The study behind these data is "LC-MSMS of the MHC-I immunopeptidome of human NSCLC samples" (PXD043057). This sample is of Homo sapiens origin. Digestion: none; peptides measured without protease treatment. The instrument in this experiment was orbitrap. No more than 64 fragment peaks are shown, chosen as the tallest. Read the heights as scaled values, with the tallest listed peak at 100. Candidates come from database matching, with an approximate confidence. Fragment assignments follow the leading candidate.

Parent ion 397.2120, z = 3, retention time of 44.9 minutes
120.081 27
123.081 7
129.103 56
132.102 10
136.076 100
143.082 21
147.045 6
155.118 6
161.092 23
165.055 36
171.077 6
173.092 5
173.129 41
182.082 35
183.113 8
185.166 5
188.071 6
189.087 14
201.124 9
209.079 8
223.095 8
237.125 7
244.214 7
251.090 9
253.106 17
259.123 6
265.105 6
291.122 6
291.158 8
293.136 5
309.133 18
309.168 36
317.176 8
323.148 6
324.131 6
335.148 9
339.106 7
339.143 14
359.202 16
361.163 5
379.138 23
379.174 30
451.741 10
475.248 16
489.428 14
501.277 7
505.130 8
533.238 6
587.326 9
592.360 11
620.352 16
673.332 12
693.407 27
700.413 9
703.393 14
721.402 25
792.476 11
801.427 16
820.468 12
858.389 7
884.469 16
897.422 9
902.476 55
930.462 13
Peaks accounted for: 136.076 = imm. Y, 902.476 = y7, 182.082 = y1, 120.081 = imm. F, 161.092 = a2, 884.469 = y7-H2O, 801.427 = y6, 189.087 = b2, 820.468 = b7, 673.332 = y5, 792.476 = a7, 451.741 = y7^2+, 501.277 = y8^2+, 171.077 = b2-H2O
Likeliest peptide: STVTKRFSTY (near certain)
Mods: none; Molecular formula: C53H84N14O17; Precursor error: +0.2 ppm; Share of listed intensity explained: 34%; Cleavages seen: 6 of 9; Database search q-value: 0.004; Source protein: Rho family-interacting cell polarization regulator 1 (RIPOR1, Q6ZS17); Taxon: Homo sapiens; Observed mass: 1188.614 Da